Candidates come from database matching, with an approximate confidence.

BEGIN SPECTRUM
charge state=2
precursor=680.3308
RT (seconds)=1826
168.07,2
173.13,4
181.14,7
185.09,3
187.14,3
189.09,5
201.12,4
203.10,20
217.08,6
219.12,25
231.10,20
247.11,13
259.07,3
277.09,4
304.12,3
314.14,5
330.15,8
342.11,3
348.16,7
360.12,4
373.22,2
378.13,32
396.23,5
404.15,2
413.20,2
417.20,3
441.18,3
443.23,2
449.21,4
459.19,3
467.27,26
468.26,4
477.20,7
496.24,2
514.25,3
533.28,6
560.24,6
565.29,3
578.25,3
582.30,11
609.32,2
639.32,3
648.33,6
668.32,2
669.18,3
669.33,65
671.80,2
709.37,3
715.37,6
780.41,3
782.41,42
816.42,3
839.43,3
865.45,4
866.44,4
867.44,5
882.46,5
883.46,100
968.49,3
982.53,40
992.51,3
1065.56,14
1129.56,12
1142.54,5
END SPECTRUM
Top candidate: TEM[+15.9949]VTISDASQR[+6.0201]
Probability correct: 0.99
Modifications: oxidation on M3 and a heavy SILAC label on R12; Calculated monoisotopic mass: 1358.6443 Da; Error: +2.0 ppm; Share of listed intensity explained: 85%; Bond coverage: 9 of 11; From protein: Band 4.1-like protein 2 (EPB41L2, O43491); Protein positions: 875-886; Species: Homo sapiens
Peaks accounted for:
| m/z | ion |
|---|---|
| 181.14 | y1 |
| 396.23 | y3 |
| 467.27 | y4 |
| 582.30 | y5 |
| 669.33 | y6 |
| 782.41 | y7 |
| 883.46 | y8 |
| 982.53 | y9 |
| 1129.56 | y10 |
| 565.29 | y10++ |
| 231.10 | b2 |
| 378.13 | b3 |
| 477.20 | b4 |
| 578.25 | b5 |
| 865.45 | y8-H2O |
| 1065.56 | y10-CH4SO |
| 533.28 | y10-CH4SO++ |
| 314.14 | b3-CH4SO |
| 360.12 | b3-H2O |
| 413.20 | b4-CH4SO |
| 459.19 | b4-H2O |
| 514.25 | b5-CH4SO |
| 560.24 | b5-H2O |
| 203.10 | a2 |
| 449.21 | a4 |
| 648.33 | prec-CH4SO++ |
| 173.13 | internal-VT-CO |
| 201.12 | internal-VT |
| 219.12 | internal-M[+15.9949]V-CO |
| 247.11 | internal-M[+15.9949]V |
| 259.07 | internal-EM[+15.9949]-H2O |
| 277.09 | internal-EM[+15.9949] |
| 330.15 | internal-M[+15.9949]VT-H2O |
| 348.16 | internal-M[+15.9949]VT |
| 417.20 | internal-TISD |

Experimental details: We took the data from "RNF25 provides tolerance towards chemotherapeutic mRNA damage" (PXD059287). Species of origin: Homo sapiens. Conditions of this sample: strain: HAP1; material: cells; dose: 5 µM; time: 4 hours; extract: diGly (ubiquitin remnant) peptide enrichment. The peptides come from proteins digested with trypsin. For these measurements the instrument was Q Exactive Plus and fragmentation was done by HCD.